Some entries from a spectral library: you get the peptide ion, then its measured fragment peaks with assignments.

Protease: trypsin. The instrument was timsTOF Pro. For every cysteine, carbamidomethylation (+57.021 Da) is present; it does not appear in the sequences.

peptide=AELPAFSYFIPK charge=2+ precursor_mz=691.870
ion at 217.057, 45
ion at 226.155, 61 y2-H2O
ion at 233.092, 79
ion at 244.153, 78
ion at 244.163, 277 y2
ion at 282.181, 41 internal LPA
ion at 314.169, 196 b3
ion at 344.721, 52
ion at 357.248, 44 y3
ion at 363.173, 48
ion at 368.185, 41
ion at 385.188, 45
ion at 386.203, 58
ion at 398.169, 244 internal FSY
ion at 403.199, 96
ion at 410.192, 42
ion at 411.140, 47
ion at 417.155, 46
ion at 420.194, 64
ion at 427.238, 48
ion at 433.241, 74
ion at 448.128, 44
ion at 449.219, 44
ion at 453.339, 57
ion at 473.258, 65
ion at 479.221, 47
ion at 484.267, 59
ion at 498.318, 53
ion at 500.220, 56
ion at 504.317, 50 y4
ion at 511.256, 49
ion at 514.250, 54
ion at 516.221, 54
ion at 518.239, 60
ion at 535.218, 60
ion at 535.289, 481 y9++
ion at 538.241, 84
ion at 538.261, 186
ion at 541.269, 42
ion at 545.241, 53
ion at 548.245, 121
ion at 553.744, 61
ion at 566.255, 57 internal PAFSY
ion at 567.256, 90
ion at 571.251, 57
ion at 576.323, 41
ion at 583.281, 47
ion at 594.787, 77
ion at 613.293, 51
ion at 617.276, 70
ion at 617.836, 42
ion at 629.321, 140 b6
ion at 643.290, 48
ion at 656.352, 48 y11++
ion at 658.361, 47
ion at 667.375, 57 y5
ion at 674.390, 68
ion at 685.331, 249
ion at 695.317, 82
ion at 704.322, 44
ion at 711.354, 78
ion at 713.327, 468 internal PAFSYF
ion at 715.334, 55
ion at 731.298, 56
ion at 733.308, 54
ion at 736.373, 49
ion at 738.416, 64
ion at 748.423, 64
ion at 754.409, 212 y6
ion at 755.429, 42
ion at 763.482, 42
ion at 797.468, 51
ion at 799.434, 42
ion at 804.415, 69
ion at 808.405, 55
ion at 811.391, 58
ion at 826.410, 467
ion at 829.532, 51
ion at 835.390, 49
ion at 843.403, 42
ion at 845.767, 53
ion at 866.401, 60
ion at 883.925, 59
ion at 885.401, 42
ion at 890.541, 124
ion at 901.476, 343 y7
ion at 939.494, 82
ion at 941.465, 44
ion at 972.512, 443 y8
ion at 989.501, 48
ion at 1000.026, 53
ion at 1000.443, 42
ion at 1019.437, 62
ion at 1021.593, 52
ion at 1059.515, 52
ion at 1069.567, 999 y9
ion at 1104.619, 42
ion at 1140.597, 50
ion at 1248.154, 53
ion at 1787.961, 145
ID confidence: very high

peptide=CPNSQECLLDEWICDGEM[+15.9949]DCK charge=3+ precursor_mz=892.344
ion at 262.175, 23
ion at 385.148, 51
ion at 422.169, 46 y3
ion at 430.135, 29
ion at 431.152, 26 internal DEW
ion at 438.646, 44
ion at 450.692, 31
ion at 459.166, 47 b4
ion at 466.153, 34
ion at 475.655, 26
ion at 481.203, 23
ion at 483.668, 68 y8-CH4SO++
ion at 498.238, 32
ion at 506.211, 39
ion at 515.194, 24
ion at 515.668, 125 y8++
ion at 516.693, 32
ion at 522.186, 24
ion at 540.207, 22 y9-CH4SO++
ion at 551.735, 179
ion at 552.260, 33
ion at 562.220, 36
ion at 565.999, 27
ion at 569.205, 133 y4
ion at 571.200, 41
ion at 572.209, 149 y9++
ion at 586.753, 28
ion at 587.214, 77 b5
ion at 589.315, 23
ion at 618.246, 27
ion at 628.743, 27
ion at 631.274, 30
ion at 634.751, 23
ion at 638.265, 25
ion at 657.232, 47
ion at 659.768, 28
ion at 665.751, 84
ion at 666.265, 44
ion at 673.770, 98
ion at 691.271, 64 y6-CH4SO
ion at 696.790, 28
ion at 701.241, 38
ion at 716.261, 229 b6
ion at 724.181, 50
ion at 733.296, 50
ion at 744.812, 41
ion at 749.824, 23
ion at 755.267, 359 y6
ion at 766.807, 190
ion at 767.376, 32
ion at 780.280, 23
ion at 785.289, 100
ion at 787.781, 23
ion at 801.348, 30
ion at 806.297, 37 y7-CH4SO
ion at 831.858, 38
ion at 837.275, 24
ion at 839.694, 31
ion at 848.298, 35 a7
ion at 849.295, 37 a7 isotope
ion at 854.273, 22
ion at 859.265, 47 b7-NH3
ion at 861.297, 27
ion at 863.418, 24
ion at 865.346, 35
ion at 870.291, 316 y7
ion at 876.291, 253 b7
ion at 878.666, 26
ion at 888.099, 31
ion at 898.368, 52
ion at 903.363, 27
ion at 908.138, 28
ion at 934.458, 24
ion at 961.383, 23 a8
ion at 966.323, 152 y8-CH4SO
ion at 972.351, 70 b8-NH3
ion at 989.377, 653 b8
ion at 1012.324, 98 y8-H2O
ion at 1013.297, 44 y8-NH3
ion at 1030.323, 999 y8
ion at 1057.459, 39
ion at 1073.510, 24
ion at 1079.410, 33 y9-CH4SO
ion at 1086.450, 75
ion at 1102.461, 174 b9
ion at 1143.414, 111 y9
ion at 1144.410, 218
ion at 1146.872, 56
ion at 1151.448, 23
ion at 1196.047, 23
ion at 1217.490, 252 b10
ion at 1227.028, 23
ion at 1265.482, 32 y10-CH4SO
ion at 1329.487, 34 y10
ion at 1346.530, 373 b11
ion at 1498.672, 24
ion at 1504.610, 161
ion at 1514.569, 58
ion at 1573.568, 30 y12
ion at 1645.711, 52 b13
ID confidence: very high